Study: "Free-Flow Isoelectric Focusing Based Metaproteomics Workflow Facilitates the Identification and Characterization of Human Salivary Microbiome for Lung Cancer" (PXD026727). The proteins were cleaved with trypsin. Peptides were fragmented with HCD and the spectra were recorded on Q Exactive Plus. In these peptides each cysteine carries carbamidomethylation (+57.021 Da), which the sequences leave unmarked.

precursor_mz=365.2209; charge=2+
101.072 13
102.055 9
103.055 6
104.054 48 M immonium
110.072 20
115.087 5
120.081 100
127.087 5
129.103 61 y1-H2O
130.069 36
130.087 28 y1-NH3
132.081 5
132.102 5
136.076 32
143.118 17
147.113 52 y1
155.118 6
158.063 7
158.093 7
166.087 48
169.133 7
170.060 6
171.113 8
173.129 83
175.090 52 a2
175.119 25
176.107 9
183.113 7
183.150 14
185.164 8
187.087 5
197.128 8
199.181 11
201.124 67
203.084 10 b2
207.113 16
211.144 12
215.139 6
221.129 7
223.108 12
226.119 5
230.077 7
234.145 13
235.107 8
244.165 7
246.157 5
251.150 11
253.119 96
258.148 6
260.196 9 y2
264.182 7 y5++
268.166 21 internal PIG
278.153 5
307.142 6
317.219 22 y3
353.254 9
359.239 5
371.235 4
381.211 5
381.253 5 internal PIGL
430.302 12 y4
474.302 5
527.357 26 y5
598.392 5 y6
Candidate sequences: {"MAPIGLK": "confident"}
Theoretical neutral mass: 728.4255 Da
Explained intensity: 30%
Bonds covered: 6 of 6
Measured neutral mass: 728.427 Da
Order taken from the database: none